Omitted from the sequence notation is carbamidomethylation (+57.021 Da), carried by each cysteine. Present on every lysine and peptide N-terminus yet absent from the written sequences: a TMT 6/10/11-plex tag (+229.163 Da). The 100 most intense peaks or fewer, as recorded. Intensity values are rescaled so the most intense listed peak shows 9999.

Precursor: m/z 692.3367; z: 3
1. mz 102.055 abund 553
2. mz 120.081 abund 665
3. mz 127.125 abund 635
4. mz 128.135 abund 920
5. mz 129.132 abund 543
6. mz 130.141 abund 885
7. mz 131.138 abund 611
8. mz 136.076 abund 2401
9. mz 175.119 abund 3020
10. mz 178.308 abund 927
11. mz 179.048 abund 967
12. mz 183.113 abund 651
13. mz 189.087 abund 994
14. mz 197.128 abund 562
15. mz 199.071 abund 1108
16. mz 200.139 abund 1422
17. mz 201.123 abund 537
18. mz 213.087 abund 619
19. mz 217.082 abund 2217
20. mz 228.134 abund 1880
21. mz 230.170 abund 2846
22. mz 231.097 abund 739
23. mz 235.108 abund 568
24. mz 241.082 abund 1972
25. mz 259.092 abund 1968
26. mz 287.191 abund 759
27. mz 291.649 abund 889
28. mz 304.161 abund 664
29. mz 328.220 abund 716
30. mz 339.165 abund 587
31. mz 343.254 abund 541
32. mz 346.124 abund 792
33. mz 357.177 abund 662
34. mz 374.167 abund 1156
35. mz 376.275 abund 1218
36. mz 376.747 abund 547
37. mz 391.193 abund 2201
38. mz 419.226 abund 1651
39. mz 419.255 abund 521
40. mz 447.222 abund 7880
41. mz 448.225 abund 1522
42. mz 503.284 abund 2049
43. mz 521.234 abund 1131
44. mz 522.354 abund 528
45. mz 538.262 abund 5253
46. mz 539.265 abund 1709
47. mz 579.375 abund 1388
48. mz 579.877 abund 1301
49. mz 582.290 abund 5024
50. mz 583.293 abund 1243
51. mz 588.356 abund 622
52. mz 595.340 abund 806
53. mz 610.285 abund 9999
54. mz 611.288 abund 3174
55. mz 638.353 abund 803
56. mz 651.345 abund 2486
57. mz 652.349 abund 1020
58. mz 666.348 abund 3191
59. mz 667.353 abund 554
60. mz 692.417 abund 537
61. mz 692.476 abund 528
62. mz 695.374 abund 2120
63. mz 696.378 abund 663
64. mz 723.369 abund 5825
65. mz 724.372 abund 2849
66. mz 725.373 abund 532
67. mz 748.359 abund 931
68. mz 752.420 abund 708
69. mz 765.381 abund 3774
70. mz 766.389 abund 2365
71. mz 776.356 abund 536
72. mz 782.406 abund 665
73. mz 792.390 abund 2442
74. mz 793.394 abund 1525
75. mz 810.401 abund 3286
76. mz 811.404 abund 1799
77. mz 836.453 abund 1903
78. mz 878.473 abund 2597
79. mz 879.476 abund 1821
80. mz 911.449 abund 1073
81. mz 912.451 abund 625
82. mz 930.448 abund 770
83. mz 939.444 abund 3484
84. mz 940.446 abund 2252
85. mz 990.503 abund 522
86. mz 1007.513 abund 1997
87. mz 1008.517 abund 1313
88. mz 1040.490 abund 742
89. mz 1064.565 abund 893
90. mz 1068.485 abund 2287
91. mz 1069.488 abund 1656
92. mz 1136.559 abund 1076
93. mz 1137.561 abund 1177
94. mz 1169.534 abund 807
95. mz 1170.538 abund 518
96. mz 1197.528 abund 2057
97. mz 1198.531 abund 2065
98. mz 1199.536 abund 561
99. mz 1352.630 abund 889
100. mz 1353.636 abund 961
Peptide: GCYLSEEELNIFSER
Chance of being right: 99%
Close rivals: none found
Theoretical neutral mass: 2073.9880 Da; Error: +0.1 ppm; Explained intensity: 84%; Species: Mus musculus; Precursor neutral mass: 2073.988 Da
Explained peaks: imm E 102.055, imm F 120.081, reporter 127.125, reporter 128.135, reporter 129.132, reporter 130.141, reporter 131.138, imm Y 136.076, y1 175.119, internal-LS-H2O 183.113, internal-SE-CO 189.087, internal-SE-H2O 199.071, internal-LN-CO 200.139, internal-LS 201.123, internal-SE 217.082, internal-LN 228.134, cleaved tag 230.170, internal-EE-CO 231.097, internal-FS 235.108, internal-EE-H2O 241.082, internal-EE 259.092, b1 287.191, y2 304.161, internal-ELN-H2O 339.165, internal-SEE 346.124, internal-ELN 357.177, y3-NH3 374.167, y3 391.193, a2 419.226, b2 447.222, b2 13C 448.225, y4-NH3 521.234, y4 538.262, y4 13C 539.265, a3 582.290, a3 13C 583.293, b3 610.285, b3 13C 611.288, y5 651.345, y5 13C 652.349, a4 695.374, a4 13C 696.378, b4 723.369, b4 13C 724.372, b4 13C2 725.373, y6-NH3 748.359, y6 765.381, y6 13C 766.389, a5 782.406, b5-H2O 792.390, b5-H2O 13C 793.394, b5 810.401, b5 13C 811.404, y7 878.473, y7 13C 879.476, a6 911.449, a6 13C 912.451, b6 939.444, b6 13C 940.446, y8 1007.513, y8 13C 1008.517, a7 1040.490, b7 1068.485, b7 13C 1069.488, y9 1136.559, y9 13C 1137.561, a8 1169.534, a8 13C 1170.538, b8 1197.528, b8 13C 1198.531, b8 13C2 1199.536, y11 1352.630, y11 13C 1353.636

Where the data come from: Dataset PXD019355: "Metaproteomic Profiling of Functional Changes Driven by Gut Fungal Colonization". The sample material stems from Mus musculus. Digestion protease: trypsin. Tandem mass spectra were obtained on Orbitrap Fusion Lumos by means of HCD fragmentation.